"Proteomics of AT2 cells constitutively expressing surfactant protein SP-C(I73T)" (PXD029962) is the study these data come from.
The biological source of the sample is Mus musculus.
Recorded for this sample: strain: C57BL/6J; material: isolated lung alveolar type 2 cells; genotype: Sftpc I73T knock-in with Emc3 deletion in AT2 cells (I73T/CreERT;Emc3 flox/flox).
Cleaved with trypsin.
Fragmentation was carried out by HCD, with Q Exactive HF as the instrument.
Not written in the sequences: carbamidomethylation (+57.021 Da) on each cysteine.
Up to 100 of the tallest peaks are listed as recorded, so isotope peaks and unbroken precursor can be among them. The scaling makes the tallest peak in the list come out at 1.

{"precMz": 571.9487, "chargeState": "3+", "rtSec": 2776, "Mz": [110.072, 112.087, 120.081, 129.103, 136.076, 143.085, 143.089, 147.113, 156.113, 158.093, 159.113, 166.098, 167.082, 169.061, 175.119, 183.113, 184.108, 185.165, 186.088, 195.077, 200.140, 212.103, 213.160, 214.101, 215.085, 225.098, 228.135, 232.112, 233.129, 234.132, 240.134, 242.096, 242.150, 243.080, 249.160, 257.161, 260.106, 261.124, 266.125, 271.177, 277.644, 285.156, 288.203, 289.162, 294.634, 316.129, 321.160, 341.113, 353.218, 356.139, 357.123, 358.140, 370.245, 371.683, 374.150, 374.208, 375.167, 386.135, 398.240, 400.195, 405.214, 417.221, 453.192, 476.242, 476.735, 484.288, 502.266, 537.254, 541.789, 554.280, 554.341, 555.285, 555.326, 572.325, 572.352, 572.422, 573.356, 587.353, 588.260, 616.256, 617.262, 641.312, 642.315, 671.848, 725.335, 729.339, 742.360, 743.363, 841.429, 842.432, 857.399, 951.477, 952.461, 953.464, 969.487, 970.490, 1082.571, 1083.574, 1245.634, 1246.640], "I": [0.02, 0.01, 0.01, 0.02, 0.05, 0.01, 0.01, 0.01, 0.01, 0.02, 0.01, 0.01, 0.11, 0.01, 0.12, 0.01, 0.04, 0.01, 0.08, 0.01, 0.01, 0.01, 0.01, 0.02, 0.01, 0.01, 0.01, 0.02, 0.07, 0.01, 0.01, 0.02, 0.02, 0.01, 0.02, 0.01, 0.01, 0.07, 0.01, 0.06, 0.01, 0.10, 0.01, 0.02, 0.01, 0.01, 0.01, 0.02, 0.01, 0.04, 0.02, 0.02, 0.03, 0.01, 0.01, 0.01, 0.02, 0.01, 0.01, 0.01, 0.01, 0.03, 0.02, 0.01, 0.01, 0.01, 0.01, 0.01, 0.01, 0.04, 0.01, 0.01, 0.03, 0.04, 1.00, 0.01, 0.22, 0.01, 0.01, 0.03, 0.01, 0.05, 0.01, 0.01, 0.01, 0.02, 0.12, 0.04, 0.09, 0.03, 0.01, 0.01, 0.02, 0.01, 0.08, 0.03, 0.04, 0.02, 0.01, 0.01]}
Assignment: unassigned
Measured neutral mass: 1712.824 Da